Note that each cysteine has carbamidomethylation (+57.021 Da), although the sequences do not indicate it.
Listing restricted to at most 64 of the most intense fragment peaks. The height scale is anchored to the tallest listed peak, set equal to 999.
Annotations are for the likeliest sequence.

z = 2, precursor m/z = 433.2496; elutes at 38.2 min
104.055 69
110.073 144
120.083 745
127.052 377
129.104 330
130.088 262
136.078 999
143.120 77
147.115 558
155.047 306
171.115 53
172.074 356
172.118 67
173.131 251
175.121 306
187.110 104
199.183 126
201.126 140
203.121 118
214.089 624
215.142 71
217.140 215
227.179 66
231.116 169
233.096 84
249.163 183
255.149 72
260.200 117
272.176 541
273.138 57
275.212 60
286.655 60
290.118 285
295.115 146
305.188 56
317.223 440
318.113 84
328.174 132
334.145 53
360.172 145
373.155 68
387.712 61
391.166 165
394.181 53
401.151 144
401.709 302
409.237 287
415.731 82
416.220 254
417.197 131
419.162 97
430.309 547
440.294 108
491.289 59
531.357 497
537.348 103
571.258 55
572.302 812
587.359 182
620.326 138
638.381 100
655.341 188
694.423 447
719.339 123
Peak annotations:
129.10  y1-H2O
130.09  y1-NH3
136.08  imm(Y)
147.12  y1
155.05  b2-NH3
172.07  b2
260.20  y2
317.22  y3
318.11  b3-NH3
419.16  b4-NH3
430.31  y4
531.36  y5
694.42  y6
Putative peptide: GNYTLGIK - 99%
Formula: C39H64N10O12
Error: +16.3 ppm
Cleavages seen: 6 of 7
Stretches of unproven order: G1-N2

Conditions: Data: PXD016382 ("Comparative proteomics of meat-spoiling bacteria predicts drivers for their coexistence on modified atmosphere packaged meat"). Recorded for this sample: material: bacterial cells; medium: meat simulation medium; time: exponential growth phase. Proteins were digested with trypsin. Which instrument and fragmentation? Q Exactive HF-X and HCD.